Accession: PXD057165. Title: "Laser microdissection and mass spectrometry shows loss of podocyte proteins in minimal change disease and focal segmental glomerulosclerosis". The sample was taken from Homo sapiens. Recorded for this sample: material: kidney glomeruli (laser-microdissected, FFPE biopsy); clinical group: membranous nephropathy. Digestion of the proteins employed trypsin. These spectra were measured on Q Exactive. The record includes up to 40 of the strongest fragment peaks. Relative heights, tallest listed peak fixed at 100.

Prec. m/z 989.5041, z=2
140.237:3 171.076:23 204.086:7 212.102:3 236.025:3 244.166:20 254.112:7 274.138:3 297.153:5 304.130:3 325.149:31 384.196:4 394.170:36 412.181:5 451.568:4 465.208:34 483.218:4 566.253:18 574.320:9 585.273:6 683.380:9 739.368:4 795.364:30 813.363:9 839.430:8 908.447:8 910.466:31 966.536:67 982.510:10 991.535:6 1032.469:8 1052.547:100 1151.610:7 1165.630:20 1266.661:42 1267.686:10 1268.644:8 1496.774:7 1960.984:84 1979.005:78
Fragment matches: y2 = 244.166, y6 = 574.320, y8 = 839.430, y9 = 910.466, y11 = 1052.547, y12 = 1165.630, y13 = 1266.661, b3 = 254.112, b4 = 325.149, b5 = 412.181, b6 = 483.218, b9 = 813.363, b5-H2O = 394.170, b6-H2O = 465.208, b7-H2O = 566.253, b9-H2O = 795.364, b10-H2O = 908.447, a4 = 297.153
Proposed peptide: (pyro)-QAAASATQTIAAAQHAASTPK
Estimated confidence: confident
Modifications: cyclisation to pyroglutamate on the N-terminus
Molecular formula: C83H136N26O30
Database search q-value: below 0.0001
Order taken from the database: Q1-A3, T7-Q8, Q14-H15, A16-T19, P20-K21